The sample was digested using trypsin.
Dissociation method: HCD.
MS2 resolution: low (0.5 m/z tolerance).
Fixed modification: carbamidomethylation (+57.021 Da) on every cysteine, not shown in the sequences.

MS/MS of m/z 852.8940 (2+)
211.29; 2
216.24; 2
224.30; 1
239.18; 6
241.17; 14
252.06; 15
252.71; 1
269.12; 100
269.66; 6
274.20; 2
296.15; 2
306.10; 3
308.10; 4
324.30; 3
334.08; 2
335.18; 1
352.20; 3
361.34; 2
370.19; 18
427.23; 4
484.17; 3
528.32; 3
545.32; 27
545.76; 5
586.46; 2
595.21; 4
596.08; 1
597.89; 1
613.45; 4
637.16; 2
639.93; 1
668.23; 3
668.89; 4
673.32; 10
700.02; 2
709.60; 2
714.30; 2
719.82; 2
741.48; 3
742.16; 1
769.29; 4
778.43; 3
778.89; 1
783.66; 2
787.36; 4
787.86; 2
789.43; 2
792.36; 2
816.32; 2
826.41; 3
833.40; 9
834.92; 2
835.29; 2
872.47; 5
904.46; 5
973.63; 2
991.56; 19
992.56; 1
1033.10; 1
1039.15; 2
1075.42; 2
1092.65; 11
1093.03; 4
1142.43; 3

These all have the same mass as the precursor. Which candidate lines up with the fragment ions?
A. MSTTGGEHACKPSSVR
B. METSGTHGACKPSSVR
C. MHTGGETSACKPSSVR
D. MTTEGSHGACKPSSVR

Answer: C

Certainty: almost certain, 99%
Matched peaks: 241.17 = a2 | 252.06 = b2-17 | 269.12 = b2 | 274.20 = y2 | 352.20 = b3-18 | 370.19 = b3 | 427.23 = b4 | 484.17 = b5 | 528.32 = y5-17 | 545.32 = y5 | 595.21 = b6-18 | 596.08 = b6-18 isotope | 613.45 = b6 | 673.32 = y6 | 833.40 = y7 | 872.47 = b9 | 904.46 = y8 | 973.63 = y9-18 | 991.56 = y9 | 992.56 = y9 isotope | 1092.65 = y10 | 1142.43 = b11-18